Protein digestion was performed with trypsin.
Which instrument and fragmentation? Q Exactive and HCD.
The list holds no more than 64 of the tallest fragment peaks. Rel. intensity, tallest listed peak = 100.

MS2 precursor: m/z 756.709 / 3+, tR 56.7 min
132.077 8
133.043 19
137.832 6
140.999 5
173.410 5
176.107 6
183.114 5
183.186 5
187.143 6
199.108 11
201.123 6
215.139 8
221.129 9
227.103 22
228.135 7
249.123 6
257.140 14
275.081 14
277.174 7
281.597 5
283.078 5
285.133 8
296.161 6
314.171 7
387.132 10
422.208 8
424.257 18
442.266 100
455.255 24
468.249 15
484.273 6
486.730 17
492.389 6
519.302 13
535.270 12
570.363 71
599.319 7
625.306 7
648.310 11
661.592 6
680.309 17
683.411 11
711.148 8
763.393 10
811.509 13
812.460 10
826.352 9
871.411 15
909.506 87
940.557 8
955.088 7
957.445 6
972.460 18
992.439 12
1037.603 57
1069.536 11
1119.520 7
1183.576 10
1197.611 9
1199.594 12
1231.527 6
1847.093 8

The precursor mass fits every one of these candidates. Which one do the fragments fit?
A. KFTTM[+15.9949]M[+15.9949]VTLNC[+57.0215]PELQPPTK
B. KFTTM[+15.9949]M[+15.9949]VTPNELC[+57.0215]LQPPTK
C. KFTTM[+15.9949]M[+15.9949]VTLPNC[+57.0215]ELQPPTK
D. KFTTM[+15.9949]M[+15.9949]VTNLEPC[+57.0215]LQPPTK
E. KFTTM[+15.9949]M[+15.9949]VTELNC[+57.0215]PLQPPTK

It's A: KFTTM[+15.9949]M[+15.9949]VTLNC[+57.0215]PELQPPTK. Matching b and y ions: 14 for A, 7 for B, 8 for C, 9 for D and 6 for E.

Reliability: 0.99
Fragment annotation:
mz,ion
442.266,y4
683.411,y6
812.460,y7
909.506,y8
455.255,y8²⁺
1069.536,y9
535.270,y9²⁺
1183.576,y10
625.306,b5
871.411,b7
972.460,b8
486.730,b8²⁺
1199.594,b10
680.309,b11²⁺
424.257,y4-H2O
183.114,int. VT-H2O
187.143,int. TL-CO
199.108,int. PT
201.123,int. VT
215.139,int. TL
221.129,int. FT-CO
227.103,int. PE
228.135,int. LN
249.123,int. FT
275.081,int. NC[+57.0215]
296.161,int. PPT
387.132,int. C[+57.0215]PE
468.249,int. PELQ
133.043,C(cam) immonium